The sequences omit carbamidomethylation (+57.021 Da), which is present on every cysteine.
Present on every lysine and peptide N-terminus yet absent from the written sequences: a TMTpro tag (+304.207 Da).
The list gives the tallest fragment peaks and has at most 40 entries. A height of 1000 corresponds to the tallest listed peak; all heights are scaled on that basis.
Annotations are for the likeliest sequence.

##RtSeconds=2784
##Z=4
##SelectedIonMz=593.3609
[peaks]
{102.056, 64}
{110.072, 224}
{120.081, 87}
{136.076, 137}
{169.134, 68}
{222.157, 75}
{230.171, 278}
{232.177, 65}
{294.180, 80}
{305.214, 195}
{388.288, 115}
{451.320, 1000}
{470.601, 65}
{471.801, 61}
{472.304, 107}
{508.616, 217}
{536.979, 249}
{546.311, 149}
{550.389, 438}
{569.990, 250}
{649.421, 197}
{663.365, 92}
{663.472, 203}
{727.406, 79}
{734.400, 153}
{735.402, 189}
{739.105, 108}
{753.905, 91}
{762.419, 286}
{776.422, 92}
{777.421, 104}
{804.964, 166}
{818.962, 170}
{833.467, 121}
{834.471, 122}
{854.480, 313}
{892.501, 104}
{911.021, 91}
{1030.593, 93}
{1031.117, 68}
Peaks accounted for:
102.06 → immonium E
305.21 → cleaved tag
451.32 → y1
470.60 → b6^3
508.62 → b7^3
546.31 → b8^3
550.39 → y2
569.99 → b9^3
663.47 → y3
753.91 → b7-17^2
762.42 → b7^2
818.96 → b8^2
854.48 → b9^2
911.02 → b10^2
Proposed sequence: EKREEENLALVK (99%)
Modified residues: only the fixed ones
Formula: C86[13C]21H183N21[15N]6O31
Theoretical neutral mass: 2369.4100 Da
Precursor error: +1.9 ppm
Explained intensity: 52%
Cleavages seen: 6 of 11
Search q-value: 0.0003
Apparently also in the isolation window: QTEAVPPVPTK, charge 3, m/z 592.36; its peaks: y3 649.42, b3 663.37, b4 734.40, b5 833.47

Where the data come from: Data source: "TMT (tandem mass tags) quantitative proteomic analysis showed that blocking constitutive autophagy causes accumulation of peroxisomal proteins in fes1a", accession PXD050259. The biological material was derived from Arabidopsis thaliana. Conditions of this sample: material: seedlings; medium: MS solid medium. The protease here was trypsin. Precursors were fragmented using HCD; instrument: Q Exactive HF.